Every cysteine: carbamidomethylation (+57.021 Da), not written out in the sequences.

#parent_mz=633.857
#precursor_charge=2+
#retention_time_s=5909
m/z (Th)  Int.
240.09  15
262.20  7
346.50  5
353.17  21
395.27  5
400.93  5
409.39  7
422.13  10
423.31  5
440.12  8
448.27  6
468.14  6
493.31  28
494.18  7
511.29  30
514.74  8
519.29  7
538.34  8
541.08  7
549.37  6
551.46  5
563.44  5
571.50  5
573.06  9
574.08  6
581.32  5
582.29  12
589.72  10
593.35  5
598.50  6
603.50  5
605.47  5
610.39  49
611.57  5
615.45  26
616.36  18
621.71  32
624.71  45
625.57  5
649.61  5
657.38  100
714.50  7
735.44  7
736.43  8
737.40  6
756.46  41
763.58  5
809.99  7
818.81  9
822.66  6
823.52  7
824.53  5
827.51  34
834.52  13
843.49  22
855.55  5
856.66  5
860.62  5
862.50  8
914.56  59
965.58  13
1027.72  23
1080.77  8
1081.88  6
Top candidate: [Delta:H(2)C(2)]-VNLSAVPANIDK - more likely than not
Annotated peaks:
b2 240.09
y2 262.20
b3 353.17
b4-H2O 422.13
b5-H2O 493.31
b5-H2O isotope 494.18
b5 511.29
y11++ 571.50
b6-NH3 593.35
b6 610.39
b6 isotope 611.57
prec-H2O++ 624.71
y6 657.38
y7 756.46
y8 827.51
y9 914.56
y10 1027.72

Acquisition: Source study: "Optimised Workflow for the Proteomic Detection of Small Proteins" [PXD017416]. Species of origin: Bacillus subtilis subsp. subtilis str. 168. Conditions of this sample: strain: 168 trp+; material: cells; extract: trypsin digest; method: LTQ Orbitrap Elite, CID. The protease here was trypsin. Peptide fragmentation: CID. The fragment scans are low resolution (about ±0.5 m/z).